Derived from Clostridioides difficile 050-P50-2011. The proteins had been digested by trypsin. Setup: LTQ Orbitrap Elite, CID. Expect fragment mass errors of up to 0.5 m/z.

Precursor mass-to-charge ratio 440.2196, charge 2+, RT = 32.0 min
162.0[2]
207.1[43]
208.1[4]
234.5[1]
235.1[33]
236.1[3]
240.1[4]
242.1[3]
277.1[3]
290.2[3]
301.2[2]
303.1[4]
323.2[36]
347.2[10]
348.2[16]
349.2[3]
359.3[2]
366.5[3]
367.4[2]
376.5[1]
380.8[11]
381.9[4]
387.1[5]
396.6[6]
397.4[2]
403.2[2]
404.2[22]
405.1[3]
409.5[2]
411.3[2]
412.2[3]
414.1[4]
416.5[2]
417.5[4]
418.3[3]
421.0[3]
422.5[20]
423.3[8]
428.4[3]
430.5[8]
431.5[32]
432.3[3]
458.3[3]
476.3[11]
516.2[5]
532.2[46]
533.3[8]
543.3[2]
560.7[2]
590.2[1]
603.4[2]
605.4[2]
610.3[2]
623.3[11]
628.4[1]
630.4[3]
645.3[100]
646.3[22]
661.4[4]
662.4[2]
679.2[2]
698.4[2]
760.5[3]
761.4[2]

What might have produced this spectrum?
1) SFLQNDR, probability 95%

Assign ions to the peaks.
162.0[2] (none)
207.1[43] (a2+)
208.1[4] (none)
234.5[1] (none)
235.1[33] (b2+)
236.1[3] (none)
240.1[4] (none)
242.1[3] (none)
277.1[3] (none)
290.2[3] (y2+)
301.2[2] (none)
303.1[4] (none)
323.2[36] (y5++)
347.2[10] (none)
348.2[16] (b3+)
349.2[3] (none)
359.3[2] (none)
366.5[3] (none)
367.4[2] (none)
376.5[1] (none)
380.8[11] (none)
381.9[4] (none)
387.1[5] (y3-NH3+)
396.6[6] (none)
397.4[2] (none)
403.2[2] (none)
404.2[22] (y3+)
405.1[3] (y3+ isotope)
409.5[2] (none)
411.3[2] (none)
412.2[3] (none)
414.1[4] (none)
416.5[2] (none)
417.5[4] (none)
418.3[3] (none)
421.0[3] (none)
422.5[20] (none)
423.3[8] (none)
428.4[3] (none)
430.5[8] (none)
431.5[32] (prec-H2O++)
432.3[3] (none)
458.3[3] (b4-H2O+)
476.3[11] (b4+)
516.2[5] (none)
532.2[46] (y4+)
533.3[8] (y4+ isotope)
543.3[2] (none)
560.7[2] (none)
590.2[1] (none)
603.4[2] (none)
605.4[2] (none)
610.3[2] (none)
623.3[11] (none)
628.4[1] (none)
630.4[3] (none)
645.3[100] (y5+)
646.3[22] (y5+ isotope)
661.4[4] (none)
662.4[2] (none)
679.2[2] (none)
698.4[2] (none)
760.5[3] (none)
761.4[2] (none)

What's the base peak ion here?
m/z 645.3 is due to y5+, that is, the last 5 residues (LQNDR), charge 1+.

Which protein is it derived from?
Heat shock protein 90 (htpG, A0AB74R2J0), residues 353 to 359; it is shared, with other genes numbering 1.

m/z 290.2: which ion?
The peak at m/z 290.2 is the ion y2+, which here means the last 2 residues (DR), charge 1+.

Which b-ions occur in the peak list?
b2, b3 and b4.